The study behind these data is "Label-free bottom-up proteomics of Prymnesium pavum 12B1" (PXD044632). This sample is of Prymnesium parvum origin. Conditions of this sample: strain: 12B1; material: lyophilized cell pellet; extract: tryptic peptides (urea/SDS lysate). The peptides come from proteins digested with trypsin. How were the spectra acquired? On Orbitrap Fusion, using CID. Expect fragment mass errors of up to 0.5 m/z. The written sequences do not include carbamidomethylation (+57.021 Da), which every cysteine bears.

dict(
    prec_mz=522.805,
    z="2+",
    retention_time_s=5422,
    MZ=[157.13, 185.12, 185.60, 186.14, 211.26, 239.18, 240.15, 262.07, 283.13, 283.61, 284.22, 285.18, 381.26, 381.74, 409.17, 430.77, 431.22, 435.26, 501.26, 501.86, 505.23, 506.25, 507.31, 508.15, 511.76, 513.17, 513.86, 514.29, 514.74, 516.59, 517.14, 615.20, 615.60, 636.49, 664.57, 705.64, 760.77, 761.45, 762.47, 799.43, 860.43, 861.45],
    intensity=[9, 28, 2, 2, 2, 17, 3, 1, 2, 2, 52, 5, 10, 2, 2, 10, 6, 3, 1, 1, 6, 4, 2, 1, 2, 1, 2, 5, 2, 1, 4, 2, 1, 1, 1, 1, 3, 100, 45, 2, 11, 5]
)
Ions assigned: y3 = 409.17, y7 = 761.45, y8 = 860.43, y8 2+ = 430.77, b2 = 185.12, b3 = 284.22, b4 = 381.26, b5-NH3 = 435.26, a2 = 157.13, parent-H2O 2+ = 513.86, y7 13C = 762.47, y8 13C = 861.45
Match: ALVPAALFDK 0.98
Modified residues: none; Molecular formula: C50H81N11O13; Matched intensity: 77%; Bonds covered: 4 of 9; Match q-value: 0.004; Protein match: DUF985 domain-containing protein (AB1Y20_017608, A0AB34JN49); Protein's organism: Prymnesium parvum; Residues whose order the peaks leave open: A1-L2, A5-L7, F8-K10